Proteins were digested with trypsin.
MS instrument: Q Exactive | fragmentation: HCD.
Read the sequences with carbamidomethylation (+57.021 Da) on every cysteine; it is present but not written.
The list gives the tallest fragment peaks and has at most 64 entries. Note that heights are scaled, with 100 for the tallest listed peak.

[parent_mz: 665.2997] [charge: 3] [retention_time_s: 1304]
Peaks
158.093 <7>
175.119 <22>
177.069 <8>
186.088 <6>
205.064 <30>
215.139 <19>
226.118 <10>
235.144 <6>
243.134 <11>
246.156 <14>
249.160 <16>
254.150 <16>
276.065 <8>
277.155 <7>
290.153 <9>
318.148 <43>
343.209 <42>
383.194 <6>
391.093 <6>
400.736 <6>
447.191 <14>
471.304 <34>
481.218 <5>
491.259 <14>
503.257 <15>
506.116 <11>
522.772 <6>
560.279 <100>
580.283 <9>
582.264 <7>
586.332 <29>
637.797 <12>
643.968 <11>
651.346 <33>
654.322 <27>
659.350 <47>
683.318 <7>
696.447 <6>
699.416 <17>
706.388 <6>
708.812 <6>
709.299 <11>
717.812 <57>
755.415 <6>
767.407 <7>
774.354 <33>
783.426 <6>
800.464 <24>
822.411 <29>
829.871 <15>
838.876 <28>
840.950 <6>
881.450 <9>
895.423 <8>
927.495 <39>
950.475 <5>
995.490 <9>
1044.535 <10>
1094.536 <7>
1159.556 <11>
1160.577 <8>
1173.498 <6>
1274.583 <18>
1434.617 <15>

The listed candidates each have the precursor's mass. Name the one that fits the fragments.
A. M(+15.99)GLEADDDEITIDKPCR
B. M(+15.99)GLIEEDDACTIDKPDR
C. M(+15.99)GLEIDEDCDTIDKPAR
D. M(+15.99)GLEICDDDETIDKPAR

Answer: D

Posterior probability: 0.99
Fragment annotation:
mz,ion
175.12,y(1)
246.16,y(2)
343.21,y(3)
471.30,y(4)
586.33,y(5)
699.42,y(6)
800.46,y(7)
400.74,y(7)^2
1044.54,y(9)
522.77,y(9)^2
1159.56,y(10)
580.28,y(10)^2
1274.58,y(11)
637.80,y(11)^2
1434.62,y(12)
717.81,y(12)^2
774.35,y(13)^2
838.88,y(14)^2
895.42,y(15)^2
205.06,b(2)
318.15,b(3)
447.19,b(4)
560.28,b(5)
158.09,y(1)-NH3
708.81,y(12)-H2O^2
709.30,y(12)-NH3^2
829.87,y(14)-H2O^2
254.15,b(3)-CH4SO
383.19,b(4)-CH4SO
177.07,a(2)
290.15,a(3)
643.97,prec-CH4SO^3
215.14,internal TI
243.13,internal LE
276.07,internal CD
391.09,internal CDD
506.12,internal CDDD